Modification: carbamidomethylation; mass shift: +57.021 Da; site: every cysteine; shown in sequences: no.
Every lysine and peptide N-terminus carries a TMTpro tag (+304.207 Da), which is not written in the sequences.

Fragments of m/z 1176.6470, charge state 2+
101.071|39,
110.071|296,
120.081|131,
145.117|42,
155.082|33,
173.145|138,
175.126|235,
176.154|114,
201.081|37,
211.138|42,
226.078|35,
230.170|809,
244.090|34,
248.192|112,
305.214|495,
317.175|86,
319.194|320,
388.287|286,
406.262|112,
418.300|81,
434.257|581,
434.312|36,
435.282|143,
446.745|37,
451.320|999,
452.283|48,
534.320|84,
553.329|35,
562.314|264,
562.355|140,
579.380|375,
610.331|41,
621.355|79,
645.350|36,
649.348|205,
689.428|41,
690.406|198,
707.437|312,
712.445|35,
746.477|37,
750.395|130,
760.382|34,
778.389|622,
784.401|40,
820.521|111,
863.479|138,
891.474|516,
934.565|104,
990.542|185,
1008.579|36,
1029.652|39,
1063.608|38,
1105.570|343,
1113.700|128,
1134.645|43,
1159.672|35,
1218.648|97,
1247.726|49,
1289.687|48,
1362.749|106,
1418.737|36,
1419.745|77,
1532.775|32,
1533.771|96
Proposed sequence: EQSELVDLAENIQQK 99%
Mods: only the fixed ones
Molecular formula: C89[13C]14H172N22[15N]4O35
Calculated mass: 2351.2829 Da
Intensity explained: 64%
Cleavages seen: 14 of 14
Protein match: Conserved oligomeric Golgi complex subunit 3 (COG3, Q96JB2)
Location: 182-196
Organism: Homo sapiens
Neutral mass: 2351.279 Da
Order taken from the database: none
Marked peaks:
mz,ion
101.071,Q immonium
305.214,cleaved tag
406.262,a1
434.257,b1
451.320,y1
534.320,a2
562.314,b2
562.355,y2-NH3
579.380,y2
621.355,a3
649.348,b3
689.428,y3-H2O
690.406,y3-NH3
707.437,y3
750.395,a4
760.382,b4-H2O
778.389,b4
820.521,y4
863.479,a5
891.474,b5
934.565,y5
990.542,b6
1063.608,y6
1105.570,b7
1134.645,y7
1218.648,b8
1247.726,y8
1289.687,b9
1362.749,y9
1418.737,b10
1532.775,b11

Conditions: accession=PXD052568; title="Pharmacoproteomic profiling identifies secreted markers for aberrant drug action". The sample was obtained from Homo sapiens. Sample conditions: strain: HepaRG. The proteins had been digested by trypsin.